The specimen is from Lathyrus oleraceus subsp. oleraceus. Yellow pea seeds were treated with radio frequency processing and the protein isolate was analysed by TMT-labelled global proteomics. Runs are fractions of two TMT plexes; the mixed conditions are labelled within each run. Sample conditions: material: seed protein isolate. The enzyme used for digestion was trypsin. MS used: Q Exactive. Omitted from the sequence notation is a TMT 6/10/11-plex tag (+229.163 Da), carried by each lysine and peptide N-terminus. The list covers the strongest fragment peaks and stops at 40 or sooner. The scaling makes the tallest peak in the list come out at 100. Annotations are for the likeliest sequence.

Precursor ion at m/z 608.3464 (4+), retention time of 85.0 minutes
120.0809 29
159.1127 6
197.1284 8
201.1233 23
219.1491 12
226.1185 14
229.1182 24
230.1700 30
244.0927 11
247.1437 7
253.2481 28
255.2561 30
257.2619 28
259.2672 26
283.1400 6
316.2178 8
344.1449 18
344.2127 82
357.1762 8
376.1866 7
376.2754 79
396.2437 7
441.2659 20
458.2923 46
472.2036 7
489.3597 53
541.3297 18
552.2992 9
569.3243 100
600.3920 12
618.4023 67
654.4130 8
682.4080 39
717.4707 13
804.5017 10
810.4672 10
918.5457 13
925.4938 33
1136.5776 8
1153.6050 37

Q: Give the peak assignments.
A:
376.2754,y1
489.3597,y2
618.4023,y3
717.4707,y4
804.5017,y5
918.5457,y6
344.2127,b1
441.2659,b2
569.3243,b3
682.4080,b4
810.4672,b5
925.4938,b6
1153.6050,b8
600.3920,y3-18
552.2992,b3-17
1136.5776,b8-17
316.2178,a1
541.3297,a3
654.4130,a4
201.1233,int(DL-28)
219.1491,int(FV-28)
226.1185,int(PQ)
229.1182,int(DL)
244.0927,int(QD)
247.1437,int(FV)
344.1449,int(DLD)
357.1762,int(LQD)
376.1866,int(DIF)
472.2036,int(QDLD)
120.0809,imm(F)
230.1700,whole tag

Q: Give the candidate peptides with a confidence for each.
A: NPQLQDLDIFVNSVEIK
ID confidence: 99%
Lower-ranked matches: none found

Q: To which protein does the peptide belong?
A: Vicilin (P13918, Pisum sativum), residues 278 to 294; it is shared, with other genes numbering 4.